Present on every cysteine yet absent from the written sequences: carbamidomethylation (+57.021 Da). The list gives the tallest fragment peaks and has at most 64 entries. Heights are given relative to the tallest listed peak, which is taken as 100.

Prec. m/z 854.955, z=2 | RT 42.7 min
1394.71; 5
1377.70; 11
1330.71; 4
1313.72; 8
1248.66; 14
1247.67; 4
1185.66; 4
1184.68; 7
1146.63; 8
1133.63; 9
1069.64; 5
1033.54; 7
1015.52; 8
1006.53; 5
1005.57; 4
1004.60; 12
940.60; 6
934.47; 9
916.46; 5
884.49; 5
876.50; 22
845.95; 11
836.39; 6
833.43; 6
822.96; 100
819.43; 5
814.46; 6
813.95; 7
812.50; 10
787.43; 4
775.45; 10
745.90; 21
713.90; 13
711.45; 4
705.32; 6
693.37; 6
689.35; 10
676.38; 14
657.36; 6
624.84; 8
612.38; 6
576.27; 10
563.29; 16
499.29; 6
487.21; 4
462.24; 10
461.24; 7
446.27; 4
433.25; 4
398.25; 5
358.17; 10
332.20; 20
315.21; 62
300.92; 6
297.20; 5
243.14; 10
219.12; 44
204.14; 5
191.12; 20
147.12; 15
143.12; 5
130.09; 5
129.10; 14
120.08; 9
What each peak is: immonium F (120.08), y1-H2O (129.10), y1-NH3 (130.09), y1 (147.12), a2 (191.12), b2 (219.12), internal LE (243.14), y3-H2O (297.20), y3 (315.21), b3 (332.20), internal LED (358.17), y4-CH4SO (398.25), a4 (433.25), b4 (461.24), y4 (462.24), internal LEDE (487.21), y5-CH4SO (499.29), y5 (563.29), b5 (576.27), y6-CH4SO (612.38), y11 2+ (624.84), y12-CH4SO 2+ (657.36), y6 (676.38), y12 2+ (689.35), b6 (705.32), y7-CH4SO (711.45), y13-CH4SO 2+ (713.90), y13 2+ (745.90), y7 (775.45), y14-CH4SO 2+ (787.43), y8-CH4SO (812.50), y14 2+ (819.43), precursor-CH4SO 2+ (822.96), precursor-H2O 2+ (845.95), y8 (876.50), b8-H2O (916.46), b8 (934.47), y9-CH4SO (940.60), y9 (1004.60), b9-H2O (1015.52), b9 (1033.54), y10-CH4SO (1069.64), y10 (1133.63), b10 (1146.63), b11 (1247.67), y11 (1248.66), y12-CH4SO (1313.72), b12-CH4SO (1330.71), y12 (1377.70), b12 (1394.71)
Proposed sequence: AFLEDEKTVITM[Oxidation]PAK
Conf.: 0.99
Also possible: none in contention
Theoretical neutral mass: 1707.8753 Da; Intensity explained: 89%; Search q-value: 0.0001; Precursor neutral mass: 1707.895 Da

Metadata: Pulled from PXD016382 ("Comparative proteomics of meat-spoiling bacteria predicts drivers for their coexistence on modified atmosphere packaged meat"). Sample details: material: bacterial cells; medium: meat simulation medium; time: exponential growth phase. The peptides come from proteins digested with trypsin. Instrument: Q Exactive HF-X, HCD.